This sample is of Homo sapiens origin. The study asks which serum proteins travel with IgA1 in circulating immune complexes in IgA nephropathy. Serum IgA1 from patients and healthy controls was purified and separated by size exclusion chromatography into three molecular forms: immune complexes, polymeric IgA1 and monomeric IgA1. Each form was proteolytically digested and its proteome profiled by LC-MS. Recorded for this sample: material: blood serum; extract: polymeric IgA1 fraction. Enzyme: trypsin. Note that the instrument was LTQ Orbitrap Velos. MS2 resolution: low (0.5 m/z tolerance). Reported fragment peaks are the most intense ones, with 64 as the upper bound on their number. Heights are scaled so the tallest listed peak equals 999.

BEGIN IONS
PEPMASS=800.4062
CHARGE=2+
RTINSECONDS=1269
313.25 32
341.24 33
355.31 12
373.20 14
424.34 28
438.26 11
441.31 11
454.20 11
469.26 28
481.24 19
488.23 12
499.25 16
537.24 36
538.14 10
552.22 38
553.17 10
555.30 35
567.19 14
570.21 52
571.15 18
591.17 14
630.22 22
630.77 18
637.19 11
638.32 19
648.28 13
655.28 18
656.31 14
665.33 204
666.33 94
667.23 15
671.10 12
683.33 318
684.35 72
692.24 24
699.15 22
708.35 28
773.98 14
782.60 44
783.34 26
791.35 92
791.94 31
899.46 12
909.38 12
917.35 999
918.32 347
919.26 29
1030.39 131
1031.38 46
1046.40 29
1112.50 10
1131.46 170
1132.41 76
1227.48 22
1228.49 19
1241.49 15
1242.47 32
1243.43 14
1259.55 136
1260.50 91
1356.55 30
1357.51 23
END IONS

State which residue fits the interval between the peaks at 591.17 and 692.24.
The gap is 101.07, which matches threonine (T), residue mass 101.05.

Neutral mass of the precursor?
The value is 1598.798 Da, the product of (m/z − 1.00728) and 2.

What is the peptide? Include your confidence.
ALGVQTLPQTCDEPK
Confidence: 99%
Could also be: n/a

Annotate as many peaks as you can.
y8 917.35
y8 isotope 918.32
b7 683.33
b7-H2O 665.33
y10 1131.46
y11 1259.55
y9 1030.39
p-H2O++ 791.35
y11 isotope 1260.50
y10 isotope 1132.41
b7 isotope 684.35
b6 570.21
y9 isotope 1031.38
b6-H2O 552.22
b4 341.24
y11-NH3 1242.47
a4 313.25
b13 1356.55
y13++ 708.35
b5 469.26
y6 692.24
b13 isotope 1357.51
y11++ 630.22
b12 1227.48
b12 isotope 1228.49
b6 isotope 571.15
y11-NH3 isotope 1243.43
y5 591.17
b11 1112.50

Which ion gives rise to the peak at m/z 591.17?
It is y5 at m/z 591.17: the last 5 residues (CDEPK), charge 1+.

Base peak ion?
The annotation at m/z 917.35 is y8, which stands for the last 8 residues (PQTCDEPK), charge 1+.

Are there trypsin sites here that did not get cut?
None.